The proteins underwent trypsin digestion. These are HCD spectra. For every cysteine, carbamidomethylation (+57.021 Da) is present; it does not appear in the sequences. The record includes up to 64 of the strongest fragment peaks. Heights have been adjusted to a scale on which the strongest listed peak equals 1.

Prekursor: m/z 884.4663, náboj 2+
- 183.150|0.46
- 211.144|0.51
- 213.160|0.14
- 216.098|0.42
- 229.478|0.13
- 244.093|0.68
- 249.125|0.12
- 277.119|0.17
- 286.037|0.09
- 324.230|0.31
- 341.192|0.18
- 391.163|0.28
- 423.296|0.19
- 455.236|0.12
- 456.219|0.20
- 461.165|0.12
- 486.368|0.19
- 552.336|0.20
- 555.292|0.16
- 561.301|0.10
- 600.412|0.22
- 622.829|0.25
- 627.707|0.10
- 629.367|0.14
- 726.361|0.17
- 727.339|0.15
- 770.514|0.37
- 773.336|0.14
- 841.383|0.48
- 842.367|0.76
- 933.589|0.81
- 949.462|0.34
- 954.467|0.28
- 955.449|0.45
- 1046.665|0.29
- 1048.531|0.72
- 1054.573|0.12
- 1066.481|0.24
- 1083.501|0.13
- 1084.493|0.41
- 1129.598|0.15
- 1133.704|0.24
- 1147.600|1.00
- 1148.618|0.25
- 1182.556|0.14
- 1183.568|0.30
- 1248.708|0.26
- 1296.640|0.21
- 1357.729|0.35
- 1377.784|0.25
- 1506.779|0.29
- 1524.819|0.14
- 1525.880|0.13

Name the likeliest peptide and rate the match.
NEFEDSIYGINLLIK [very high]

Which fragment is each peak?
486.368: y4; 600.412: y5; 770.514: y7; 933.589: y8; 1046.665: y9; 1133.704: y10; 1248.708: y11; 1377.784: y12; 1524.819: y13; 244.093: b2; 391.163: b3; 216.098: a2